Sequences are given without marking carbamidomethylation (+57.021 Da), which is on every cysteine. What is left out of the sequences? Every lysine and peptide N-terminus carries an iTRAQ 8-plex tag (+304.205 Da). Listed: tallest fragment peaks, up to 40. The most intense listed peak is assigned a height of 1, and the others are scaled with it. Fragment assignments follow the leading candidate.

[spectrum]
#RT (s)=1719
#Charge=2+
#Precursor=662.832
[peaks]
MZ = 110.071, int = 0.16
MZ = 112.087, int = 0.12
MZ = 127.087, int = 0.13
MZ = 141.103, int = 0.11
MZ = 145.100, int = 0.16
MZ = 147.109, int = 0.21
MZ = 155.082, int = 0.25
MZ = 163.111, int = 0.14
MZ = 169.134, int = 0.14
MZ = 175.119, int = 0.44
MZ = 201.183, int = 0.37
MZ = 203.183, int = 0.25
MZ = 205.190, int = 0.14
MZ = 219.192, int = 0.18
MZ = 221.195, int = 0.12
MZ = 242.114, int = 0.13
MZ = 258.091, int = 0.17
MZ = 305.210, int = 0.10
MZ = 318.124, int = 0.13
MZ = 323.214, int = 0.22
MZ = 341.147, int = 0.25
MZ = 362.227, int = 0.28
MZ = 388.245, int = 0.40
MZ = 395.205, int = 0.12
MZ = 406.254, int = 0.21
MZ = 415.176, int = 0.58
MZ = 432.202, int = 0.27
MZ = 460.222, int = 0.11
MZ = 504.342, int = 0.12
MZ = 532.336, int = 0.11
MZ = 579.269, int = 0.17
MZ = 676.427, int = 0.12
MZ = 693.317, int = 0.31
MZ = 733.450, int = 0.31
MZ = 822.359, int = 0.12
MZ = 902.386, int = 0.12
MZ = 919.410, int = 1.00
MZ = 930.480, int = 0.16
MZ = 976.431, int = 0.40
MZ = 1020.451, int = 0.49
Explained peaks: 919.410 y7, 415.176 y3-NH3, 175.119 y1, 693.317 y5, 432.202 y3, 341.147 int PEN, 406.254 b1, 579.269 y4, 318.124 y2-NH3, 112.087 imm(R-NH3), 822.359 y6, 902.386 y7-NH3, 305.210 cleaved tag
Likeliest peptide: TPENFPCR [high]
Modifications: only the fixed ones
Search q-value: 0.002
Observed mass: 1323.649 Da

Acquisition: This sample is of Capra hircus origin. Sample conditions: strain: Anhui white goat; material: ovary; itraq mix: prepubertal and pubertal ovaries. Digested with trypsin. Measurements were performed with Q Exactive HF as the instrument.